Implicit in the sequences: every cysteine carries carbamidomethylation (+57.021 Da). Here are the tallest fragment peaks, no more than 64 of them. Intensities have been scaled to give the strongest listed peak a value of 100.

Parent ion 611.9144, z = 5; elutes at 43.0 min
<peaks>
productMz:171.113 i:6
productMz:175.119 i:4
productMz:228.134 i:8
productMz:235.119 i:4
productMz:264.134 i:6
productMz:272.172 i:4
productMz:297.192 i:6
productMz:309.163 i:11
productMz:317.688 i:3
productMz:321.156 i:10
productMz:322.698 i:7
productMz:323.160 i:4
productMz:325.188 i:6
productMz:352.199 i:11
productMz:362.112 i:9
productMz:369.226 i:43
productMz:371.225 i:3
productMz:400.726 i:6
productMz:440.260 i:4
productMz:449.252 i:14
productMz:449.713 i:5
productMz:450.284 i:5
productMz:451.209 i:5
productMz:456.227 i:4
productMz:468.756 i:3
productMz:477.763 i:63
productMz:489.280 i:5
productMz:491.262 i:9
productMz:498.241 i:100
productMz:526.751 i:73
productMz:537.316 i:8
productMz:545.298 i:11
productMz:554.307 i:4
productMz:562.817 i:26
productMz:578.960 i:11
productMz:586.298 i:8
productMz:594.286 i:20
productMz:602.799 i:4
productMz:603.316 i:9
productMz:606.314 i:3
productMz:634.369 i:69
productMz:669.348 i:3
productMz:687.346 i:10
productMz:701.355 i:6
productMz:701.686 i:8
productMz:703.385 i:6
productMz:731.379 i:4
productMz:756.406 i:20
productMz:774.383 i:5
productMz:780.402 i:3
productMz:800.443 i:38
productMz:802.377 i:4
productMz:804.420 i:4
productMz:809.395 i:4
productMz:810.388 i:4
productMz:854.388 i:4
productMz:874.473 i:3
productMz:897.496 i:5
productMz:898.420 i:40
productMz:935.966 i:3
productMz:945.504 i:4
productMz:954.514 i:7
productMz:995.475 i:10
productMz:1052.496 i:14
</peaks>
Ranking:
1. TAWTENARPSETEPAPPTPKPPPPPPHR 45%
2. LNLDSFSSTSRLGHPPPPGASGVYQAFPR 10%
Different peptides fit this precursor.
Neutral mass: 3054.536 Da
Annotated peaks (first sequence):
175.119 y1
586.298 y5-NH3
780.402 y7-NH3

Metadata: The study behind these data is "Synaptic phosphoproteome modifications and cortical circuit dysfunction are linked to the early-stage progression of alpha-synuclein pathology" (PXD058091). The origin of the sample is Mus musculus. Recorded for this sample: strain: C57; material: sensorimotor cortex homogenate; treatment: monomeric alpha-synuclein (control); time: 3 months post-injection; extract: phosphopeptide enrichment (PolyMAC). Proteolysis was carried out with trypsin. Peptides were fragmented with HCD and the spectra were recorded on Orbitrap Fusion Lumos.